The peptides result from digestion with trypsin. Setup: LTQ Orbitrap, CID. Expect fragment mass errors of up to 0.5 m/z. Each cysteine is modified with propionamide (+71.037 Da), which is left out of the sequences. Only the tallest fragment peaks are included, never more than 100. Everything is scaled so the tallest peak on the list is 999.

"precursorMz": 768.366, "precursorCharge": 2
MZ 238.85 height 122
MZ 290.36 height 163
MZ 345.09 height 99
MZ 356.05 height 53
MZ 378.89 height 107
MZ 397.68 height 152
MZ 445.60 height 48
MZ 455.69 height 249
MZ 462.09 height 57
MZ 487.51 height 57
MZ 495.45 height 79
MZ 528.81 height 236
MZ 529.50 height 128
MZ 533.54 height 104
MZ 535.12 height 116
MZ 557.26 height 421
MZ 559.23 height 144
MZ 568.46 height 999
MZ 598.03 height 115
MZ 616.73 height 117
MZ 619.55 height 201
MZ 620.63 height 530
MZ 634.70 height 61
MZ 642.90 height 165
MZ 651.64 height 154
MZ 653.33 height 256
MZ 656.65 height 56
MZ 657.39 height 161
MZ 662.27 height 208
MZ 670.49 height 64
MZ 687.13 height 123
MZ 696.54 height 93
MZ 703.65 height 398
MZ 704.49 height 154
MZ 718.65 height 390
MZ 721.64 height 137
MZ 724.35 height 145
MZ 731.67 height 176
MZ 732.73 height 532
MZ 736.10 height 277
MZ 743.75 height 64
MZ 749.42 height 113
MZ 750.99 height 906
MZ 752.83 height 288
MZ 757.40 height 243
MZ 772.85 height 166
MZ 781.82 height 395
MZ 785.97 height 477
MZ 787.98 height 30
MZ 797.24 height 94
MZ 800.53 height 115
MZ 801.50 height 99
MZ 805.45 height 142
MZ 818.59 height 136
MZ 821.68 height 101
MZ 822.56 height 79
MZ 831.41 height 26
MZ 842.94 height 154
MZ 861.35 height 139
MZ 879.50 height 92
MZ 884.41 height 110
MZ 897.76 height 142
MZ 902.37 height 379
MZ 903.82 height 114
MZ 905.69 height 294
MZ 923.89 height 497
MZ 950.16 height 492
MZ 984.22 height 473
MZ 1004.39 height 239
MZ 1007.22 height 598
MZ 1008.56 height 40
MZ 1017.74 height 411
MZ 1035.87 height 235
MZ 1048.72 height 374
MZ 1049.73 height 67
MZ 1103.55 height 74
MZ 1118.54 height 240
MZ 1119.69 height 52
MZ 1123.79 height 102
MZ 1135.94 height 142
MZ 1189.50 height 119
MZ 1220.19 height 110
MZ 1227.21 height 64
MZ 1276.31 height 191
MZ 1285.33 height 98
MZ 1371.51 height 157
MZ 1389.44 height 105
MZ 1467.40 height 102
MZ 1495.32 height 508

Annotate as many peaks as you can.
y4 (462.09); y8 (879.50); y9 +A (950.16); y10 +G (1007.22); y11 2+ +Q (568.46); y13 2+ +GM (662.27); y14 2+ +L (718.65); b7 (657.39); b8 +C (831.41); b9 +A (902.37); b12 +DGD (1189.50); b13 +S (1276.31); b14 +L (1389.44); y7-H2O (687.13); y8-H2O (861.35); b9-H2O (884.41); b14-H2O (1371.51)

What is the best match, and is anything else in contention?
VLGMQGACADGDSLK (very high, 99%)

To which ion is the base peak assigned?
The peak at m/z 568.46 is the ion y11 2+, which here means the last 11 residues (QGACADGDSLK), charge 2+.

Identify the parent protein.
FAD-dependent oxidoreductase (Defa_00990, A0ABQ0E4K8), residues 398 to 412.

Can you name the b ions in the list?
b7, b8, b9, b12, b13 and b14.